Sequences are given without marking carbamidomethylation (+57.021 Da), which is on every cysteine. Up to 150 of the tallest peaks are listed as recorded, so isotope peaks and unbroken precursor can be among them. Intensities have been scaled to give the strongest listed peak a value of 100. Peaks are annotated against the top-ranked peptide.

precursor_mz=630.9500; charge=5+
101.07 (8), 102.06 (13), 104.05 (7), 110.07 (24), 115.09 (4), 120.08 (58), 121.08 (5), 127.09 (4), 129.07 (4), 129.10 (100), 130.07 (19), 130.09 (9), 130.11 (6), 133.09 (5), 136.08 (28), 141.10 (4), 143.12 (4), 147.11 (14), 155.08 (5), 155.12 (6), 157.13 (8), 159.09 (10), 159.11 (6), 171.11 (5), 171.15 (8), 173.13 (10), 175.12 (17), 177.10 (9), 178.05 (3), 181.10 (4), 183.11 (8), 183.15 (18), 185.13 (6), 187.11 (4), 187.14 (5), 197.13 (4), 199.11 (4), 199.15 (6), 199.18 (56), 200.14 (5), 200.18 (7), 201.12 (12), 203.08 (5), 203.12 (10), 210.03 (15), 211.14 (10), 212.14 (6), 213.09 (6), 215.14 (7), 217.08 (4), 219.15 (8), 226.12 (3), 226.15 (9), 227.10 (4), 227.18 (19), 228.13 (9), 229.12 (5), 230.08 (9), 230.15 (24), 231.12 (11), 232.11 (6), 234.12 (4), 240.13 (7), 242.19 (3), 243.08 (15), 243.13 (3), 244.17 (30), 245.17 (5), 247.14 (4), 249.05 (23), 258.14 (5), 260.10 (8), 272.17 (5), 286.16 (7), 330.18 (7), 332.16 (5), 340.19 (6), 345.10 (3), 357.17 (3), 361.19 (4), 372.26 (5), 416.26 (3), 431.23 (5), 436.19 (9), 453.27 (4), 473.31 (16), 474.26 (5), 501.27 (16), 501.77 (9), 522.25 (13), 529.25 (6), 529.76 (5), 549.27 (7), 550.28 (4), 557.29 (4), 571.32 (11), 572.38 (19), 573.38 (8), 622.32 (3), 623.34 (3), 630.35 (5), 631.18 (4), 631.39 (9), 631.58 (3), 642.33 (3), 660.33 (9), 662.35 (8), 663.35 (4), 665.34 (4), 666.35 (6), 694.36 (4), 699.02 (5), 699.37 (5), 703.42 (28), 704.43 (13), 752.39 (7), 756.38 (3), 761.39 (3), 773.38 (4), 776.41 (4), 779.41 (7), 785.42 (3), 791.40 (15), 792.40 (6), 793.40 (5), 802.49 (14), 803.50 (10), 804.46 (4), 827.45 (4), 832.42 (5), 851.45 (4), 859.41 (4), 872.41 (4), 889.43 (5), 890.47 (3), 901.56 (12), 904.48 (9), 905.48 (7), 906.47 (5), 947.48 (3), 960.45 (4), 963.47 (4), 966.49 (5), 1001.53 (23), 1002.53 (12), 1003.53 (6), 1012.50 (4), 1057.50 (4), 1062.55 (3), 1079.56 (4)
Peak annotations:
mz,ion
102.06,Imm-E
104.05,Imm-M
120.08,Imm-F
121.08,Imm-F 13C
129.10,y1-H2O
130.09,y1-NH3
130.11,y1-H2O 13C
136.08,Imm-Y
147.11,y1
199.18,a2
200.18,a2 13C
226.15,y2-H2O
227.18,b2
244.17,y2
245.17,y2 13C
330.18,int. VVM
332.16,int. MVT
345.10,int. NDD
361.19,int. NFV
372.26,y3
431.23,int. VMVT
473.31,y4
557.29,b10²⁺
572.38,y5
573.38,y5 13C
694.36,b12-NH3²⁺
703.42,y6
704.43,y6 13C
802.49,y7
803.50,y7 13C
901.56,y8
Assignment: ILNDDTALKEYKIDEKNFVVVMVTKPK [probable]
Formula: C143H236N34O43S
Calculated monoisotopic mass: 3149.7046 Da
Precursor error: +2.9 ppm
Matched intensity: 39%
Source protein: UV excision repair protein RAD23 homolog B (RAD23B, P54727)
Location: 52-78
Species: Homo sapiens
Precursor neutral mass: 3149.714 Da

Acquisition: Species of origin: Homo sapiens. Sample details: material: peripheral blood mononuclear cells; treatment: inflammatory stimulation; extract: nuclear proteins; method: Q Exactive LC-MS/MS. Digestion enzyme: trypsin. Peptides were fragmented with HCD.